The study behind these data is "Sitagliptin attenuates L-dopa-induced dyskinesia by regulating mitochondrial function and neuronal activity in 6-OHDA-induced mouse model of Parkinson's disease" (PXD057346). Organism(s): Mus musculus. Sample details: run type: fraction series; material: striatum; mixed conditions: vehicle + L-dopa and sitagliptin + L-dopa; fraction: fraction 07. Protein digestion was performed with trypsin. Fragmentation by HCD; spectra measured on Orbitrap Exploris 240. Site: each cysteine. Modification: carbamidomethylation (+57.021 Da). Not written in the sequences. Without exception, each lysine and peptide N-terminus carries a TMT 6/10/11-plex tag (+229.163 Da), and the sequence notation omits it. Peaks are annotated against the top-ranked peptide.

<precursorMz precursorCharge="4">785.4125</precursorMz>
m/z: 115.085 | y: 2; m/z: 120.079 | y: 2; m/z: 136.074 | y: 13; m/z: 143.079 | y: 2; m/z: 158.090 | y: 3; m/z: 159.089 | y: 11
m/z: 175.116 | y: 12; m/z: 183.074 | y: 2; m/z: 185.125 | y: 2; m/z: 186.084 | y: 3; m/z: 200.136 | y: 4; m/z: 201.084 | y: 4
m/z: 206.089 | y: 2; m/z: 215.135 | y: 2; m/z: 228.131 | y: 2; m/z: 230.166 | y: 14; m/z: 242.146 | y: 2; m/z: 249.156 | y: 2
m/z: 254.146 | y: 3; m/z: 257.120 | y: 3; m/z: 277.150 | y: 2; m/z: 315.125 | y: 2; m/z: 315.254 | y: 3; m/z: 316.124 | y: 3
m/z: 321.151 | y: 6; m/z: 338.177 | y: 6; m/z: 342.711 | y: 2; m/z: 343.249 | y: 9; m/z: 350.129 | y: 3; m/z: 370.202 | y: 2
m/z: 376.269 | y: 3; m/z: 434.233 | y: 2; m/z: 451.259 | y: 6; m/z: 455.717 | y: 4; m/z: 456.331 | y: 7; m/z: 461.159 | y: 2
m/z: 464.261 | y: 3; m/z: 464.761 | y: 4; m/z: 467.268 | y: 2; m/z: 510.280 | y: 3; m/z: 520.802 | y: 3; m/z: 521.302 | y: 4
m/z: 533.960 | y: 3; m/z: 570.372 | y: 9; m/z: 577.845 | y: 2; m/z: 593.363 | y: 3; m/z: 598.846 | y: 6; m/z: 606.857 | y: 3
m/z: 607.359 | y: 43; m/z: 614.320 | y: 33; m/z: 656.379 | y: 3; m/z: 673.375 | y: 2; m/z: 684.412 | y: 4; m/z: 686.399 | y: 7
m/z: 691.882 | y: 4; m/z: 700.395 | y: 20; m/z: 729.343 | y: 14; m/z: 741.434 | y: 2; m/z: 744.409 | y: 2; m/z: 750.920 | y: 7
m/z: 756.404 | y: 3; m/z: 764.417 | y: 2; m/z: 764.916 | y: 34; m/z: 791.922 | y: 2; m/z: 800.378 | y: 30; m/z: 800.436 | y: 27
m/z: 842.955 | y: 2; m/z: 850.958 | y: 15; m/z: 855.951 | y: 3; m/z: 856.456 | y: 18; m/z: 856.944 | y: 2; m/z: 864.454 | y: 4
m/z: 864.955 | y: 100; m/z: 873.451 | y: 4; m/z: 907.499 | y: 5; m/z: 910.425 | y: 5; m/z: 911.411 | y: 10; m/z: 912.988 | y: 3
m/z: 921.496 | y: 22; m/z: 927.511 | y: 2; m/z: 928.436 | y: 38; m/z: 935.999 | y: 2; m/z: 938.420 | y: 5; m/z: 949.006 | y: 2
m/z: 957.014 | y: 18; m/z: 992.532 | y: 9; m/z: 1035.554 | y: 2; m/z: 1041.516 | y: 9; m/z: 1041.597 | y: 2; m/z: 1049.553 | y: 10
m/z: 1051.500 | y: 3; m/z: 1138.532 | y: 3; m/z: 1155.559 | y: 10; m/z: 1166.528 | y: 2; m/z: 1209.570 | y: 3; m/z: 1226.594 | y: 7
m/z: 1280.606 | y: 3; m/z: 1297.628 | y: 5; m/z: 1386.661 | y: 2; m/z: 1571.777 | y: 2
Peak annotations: 175.116: y1, 338.177: y2, 451.259: y3, 614.320: y4, 729.343: y5, 800.378: y6, 928.436: y7, 1041.516: y8, 1155.559: y9, 1226.594: y10, 1297.628: y11, 343.249: b1, 456.331: b2, 570.372: b3, 684.412: b4, 741.434: b5, 856.456: b6, 607.359: b7++, 700.395: b8++, 764.916: b9++, 800.436: b10++, 864.955: b11++, 921.496: b12++, 957.014: b13++, 992.532: b14++, 1049.553: b15++, 158.090: y1-NH3, 321.151: y2-NH3, 434.233: y3-NH3, 910.425: y7-H2O, 911.411: y7-NH3, 455.717: y7-H2O++, 1138.532: y9-NH3, 1209.570: y10-NH3, 1280.606: y11-NH3, 598.846: b7-NH3++, 691.882: b8-NH3++, 756.404: b9-NH3++, 791.922: b10-NH3++, 855.951: b11-H2O++, 912.988: b12-NH3++, 315.254: a1, 115.085: internal AA-CO, 143.079: internal AA, 183.074: internal EA-H2O, 185.125: internal IA, 186.084: internal AN, 200.136: internal LN-CO, 201.084: internal EA, 228.131: internal LN, 242.146: internal IQ, 249.156: internal YL-CO, 257.120: internal AAN, 277.150: internal YL, 315.125: internal QAD, 316.124: internal WE, 350.129: internal ADY, 370.202: internal IAAN, 673.375: internal KWE, 744.409: internal KWEA, 136.074: imm(Y), 159.089: imm(W), 230.166: cleaved tag
Match: LLNNGDKWEAEIAANIQADYLYR
Reliability: 99%
Mods: only the fixed ones; Elemental formula: C136[13C]8H222N34[15N]2O42; Monoisotopic mass: 3137.6551 Da; Taxon: Mus musculus; Precursor neutral mass: 3137.621 Da